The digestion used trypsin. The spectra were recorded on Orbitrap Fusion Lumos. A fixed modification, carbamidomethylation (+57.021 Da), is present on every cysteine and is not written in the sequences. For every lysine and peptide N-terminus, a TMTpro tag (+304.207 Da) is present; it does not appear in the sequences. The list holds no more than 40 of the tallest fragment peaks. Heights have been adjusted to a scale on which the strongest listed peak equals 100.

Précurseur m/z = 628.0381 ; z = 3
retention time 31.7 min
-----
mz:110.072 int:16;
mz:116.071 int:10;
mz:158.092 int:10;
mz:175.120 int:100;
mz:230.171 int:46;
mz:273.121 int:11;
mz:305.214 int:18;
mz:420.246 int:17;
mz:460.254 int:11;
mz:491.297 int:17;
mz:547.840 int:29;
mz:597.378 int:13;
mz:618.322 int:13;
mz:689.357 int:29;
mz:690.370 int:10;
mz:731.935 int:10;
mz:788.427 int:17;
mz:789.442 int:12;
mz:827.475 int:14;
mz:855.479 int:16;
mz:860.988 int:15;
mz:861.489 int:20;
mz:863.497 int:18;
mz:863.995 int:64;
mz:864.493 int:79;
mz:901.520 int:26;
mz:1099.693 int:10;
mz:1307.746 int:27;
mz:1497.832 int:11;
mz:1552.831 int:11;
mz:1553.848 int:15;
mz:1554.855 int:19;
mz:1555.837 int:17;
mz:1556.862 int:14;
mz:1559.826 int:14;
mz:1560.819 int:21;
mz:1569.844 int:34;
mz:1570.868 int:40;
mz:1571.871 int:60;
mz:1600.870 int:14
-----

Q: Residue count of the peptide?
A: Residues: 12.

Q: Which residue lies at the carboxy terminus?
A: Arginine, written R.

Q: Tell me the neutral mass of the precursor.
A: 1881.092 Da, the result of (m/z minus 1.00728) times 3.

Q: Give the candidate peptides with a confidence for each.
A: DKELVASAGLDR
Confidence: very high
Other possibilities: none in contention

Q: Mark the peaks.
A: y1 = 175.120; y7 = 689.357; b4²⁺ = 547.840; y9 = 901.520; intact tag = 305.214; b3²⁺ = 491.297; b1 = 420.246; y8 = 788.427; b5²⁺ = 597.378; y6 = 618.322; y4 = 460.254; y2-NH3 = 273.121; y1-NH3 = 158.092; y11²⁺ = 731.935

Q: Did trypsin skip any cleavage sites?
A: Missed sites: 1, after K2.

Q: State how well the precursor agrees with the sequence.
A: Calculation gives m/z 628.0345, hence an error of +5.7 ppm.